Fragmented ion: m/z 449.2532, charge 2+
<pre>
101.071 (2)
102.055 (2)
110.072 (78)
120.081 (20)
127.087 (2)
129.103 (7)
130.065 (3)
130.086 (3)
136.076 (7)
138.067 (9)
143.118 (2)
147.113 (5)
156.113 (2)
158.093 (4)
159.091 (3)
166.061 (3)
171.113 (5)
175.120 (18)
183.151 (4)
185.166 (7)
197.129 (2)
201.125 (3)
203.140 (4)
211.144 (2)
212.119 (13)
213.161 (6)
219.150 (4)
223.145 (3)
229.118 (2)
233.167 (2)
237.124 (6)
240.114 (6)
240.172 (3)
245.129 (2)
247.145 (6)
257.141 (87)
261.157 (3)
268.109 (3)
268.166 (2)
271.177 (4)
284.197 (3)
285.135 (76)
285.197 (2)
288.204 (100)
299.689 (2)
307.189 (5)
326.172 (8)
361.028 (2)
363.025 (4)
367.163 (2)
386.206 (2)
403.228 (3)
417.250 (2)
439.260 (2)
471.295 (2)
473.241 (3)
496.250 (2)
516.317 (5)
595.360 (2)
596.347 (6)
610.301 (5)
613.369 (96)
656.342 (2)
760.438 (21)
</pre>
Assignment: HFPLDLR (confidence 0.99)
Elemental formula: C42H64N12O10
Monoisotopic mass: 896.4868 Da
Explained intensity: 79%
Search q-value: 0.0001
Neutral mass: 896.492 Da
Peaks accounted for: [(288.204, "y2"), (613.369, "y5"), (257.141, "a2"), (110.072, "Imm-H"), (285.135, "b2"), (760.438, "y6"), (120.081, "Imm-F"), (175.120, "y1"), (326.172, "internal-PLD"), (596.347, "y5-NH3"), (516.317, "y4"), (610.301, "b5"), (307.189, "y5++"), (271.177, "y2-NH3"), (158.093, "y1-NH3"), (183.151, "internal-PL-CO"), (201.125, "internal-LD-CO"), (403.228, "y3"), (473.241, "internal-FPLD"), (211.144, "internal-PL"), (386.206, "y3-NH3"), (439.260, "internal-PLDL"), (595.360, "y5-H2O"), (245.129, "internal-FP"), (229.118, "internal-LD")]

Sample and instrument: The sample is from Homo sapiens. Experimental condition: strain: U-2 OS; material: cells. The sample was digested using trypsin. Fragment spectra were generated by HCD and measured on Q Exactive HF.